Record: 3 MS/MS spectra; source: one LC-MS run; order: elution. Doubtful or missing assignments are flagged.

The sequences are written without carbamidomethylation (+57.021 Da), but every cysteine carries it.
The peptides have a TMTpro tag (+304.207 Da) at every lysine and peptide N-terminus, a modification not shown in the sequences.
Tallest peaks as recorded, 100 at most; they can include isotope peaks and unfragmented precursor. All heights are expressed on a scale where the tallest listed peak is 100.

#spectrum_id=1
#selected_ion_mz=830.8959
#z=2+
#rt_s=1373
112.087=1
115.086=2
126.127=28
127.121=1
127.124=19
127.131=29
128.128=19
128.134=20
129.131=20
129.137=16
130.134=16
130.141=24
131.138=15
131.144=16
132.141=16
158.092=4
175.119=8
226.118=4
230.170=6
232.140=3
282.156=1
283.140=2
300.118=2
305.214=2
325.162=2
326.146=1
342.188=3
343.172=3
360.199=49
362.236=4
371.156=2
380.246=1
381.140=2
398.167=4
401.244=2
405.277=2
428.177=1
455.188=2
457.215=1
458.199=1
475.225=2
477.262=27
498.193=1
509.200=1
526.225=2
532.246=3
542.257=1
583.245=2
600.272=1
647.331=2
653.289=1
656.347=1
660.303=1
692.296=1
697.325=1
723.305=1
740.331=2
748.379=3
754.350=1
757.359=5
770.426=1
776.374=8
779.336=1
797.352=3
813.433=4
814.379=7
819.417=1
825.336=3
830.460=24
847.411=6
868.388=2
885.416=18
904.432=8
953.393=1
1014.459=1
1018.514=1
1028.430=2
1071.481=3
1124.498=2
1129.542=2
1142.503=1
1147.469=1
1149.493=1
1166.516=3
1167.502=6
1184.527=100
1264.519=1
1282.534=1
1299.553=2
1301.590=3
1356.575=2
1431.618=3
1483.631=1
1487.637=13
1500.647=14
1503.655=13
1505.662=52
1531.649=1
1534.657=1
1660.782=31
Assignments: none
Top candidate: unknown

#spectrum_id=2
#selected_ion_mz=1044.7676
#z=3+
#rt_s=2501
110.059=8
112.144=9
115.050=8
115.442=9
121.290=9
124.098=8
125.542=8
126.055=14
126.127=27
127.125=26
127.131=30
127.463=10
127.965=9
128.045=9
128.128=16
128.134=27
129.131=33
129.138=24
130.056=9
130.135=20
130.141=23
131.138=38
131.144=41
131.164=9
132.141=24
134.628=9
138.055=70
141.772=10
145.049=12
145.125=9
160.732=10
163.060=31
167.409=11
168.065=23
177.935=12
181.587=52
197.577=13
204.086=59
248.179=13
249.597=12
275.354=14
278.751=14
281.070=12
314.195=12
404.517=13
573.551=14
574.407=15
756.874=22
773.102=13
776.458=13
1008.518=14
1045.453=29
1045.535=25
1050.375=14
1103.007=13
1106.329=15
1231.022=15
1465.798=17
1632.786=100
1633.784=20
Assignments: none
Top candidate: unassigned

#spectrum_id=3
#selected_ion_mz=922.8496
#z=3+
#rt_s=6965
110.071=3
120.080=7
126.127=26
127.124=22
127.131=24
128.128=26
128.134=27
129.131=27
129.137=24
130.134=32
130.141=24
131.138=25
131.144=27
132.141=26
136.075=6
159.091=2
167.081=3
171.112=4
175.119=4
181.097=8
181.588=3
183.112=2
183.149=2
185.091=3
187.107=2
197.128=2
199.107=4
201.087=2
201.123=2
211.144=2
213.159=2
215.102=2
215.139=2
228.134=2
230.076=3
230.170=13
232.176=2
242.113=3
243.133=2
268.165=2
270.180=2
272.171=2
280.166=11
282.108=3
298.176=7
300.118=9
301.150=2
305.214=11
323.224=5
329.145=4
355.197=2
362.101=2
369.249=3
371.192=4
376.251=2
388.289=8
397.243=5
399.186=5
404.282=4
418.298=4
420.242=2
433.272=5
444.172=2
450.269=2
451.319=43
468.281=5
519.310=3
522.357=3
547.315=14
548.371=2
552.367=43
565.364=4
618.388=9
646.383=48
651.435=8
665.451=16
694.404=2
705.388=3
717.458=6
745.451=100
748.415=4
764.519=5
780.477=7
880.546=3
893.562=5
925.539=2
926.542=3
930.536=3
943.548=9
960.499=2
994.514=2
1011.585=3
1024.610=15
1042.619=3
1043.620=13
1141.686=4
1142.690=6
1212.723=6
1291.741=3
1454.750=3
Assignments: none
Top candidate: no confident match

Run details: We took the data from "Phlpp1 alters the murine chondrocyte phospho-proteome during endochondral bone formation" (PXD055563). The analysed material came from Mus musculus. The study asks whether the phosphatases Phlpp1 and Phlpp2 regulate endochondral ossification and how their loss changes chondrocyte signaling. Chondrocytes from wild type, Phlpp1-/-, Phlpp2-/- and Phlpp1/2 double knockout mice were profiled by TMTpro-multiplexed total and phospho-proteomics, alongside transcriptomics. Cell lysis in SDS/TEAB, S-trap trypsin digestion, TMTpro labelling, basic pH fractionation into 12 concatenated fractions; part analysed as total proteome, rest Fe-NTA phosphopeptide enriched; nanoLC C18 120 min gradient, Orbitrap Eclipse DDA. Recorded for this sample: material: chondrocytes; extract: total protein (unenriched); fraction: 04. Proteolysis: trypsin.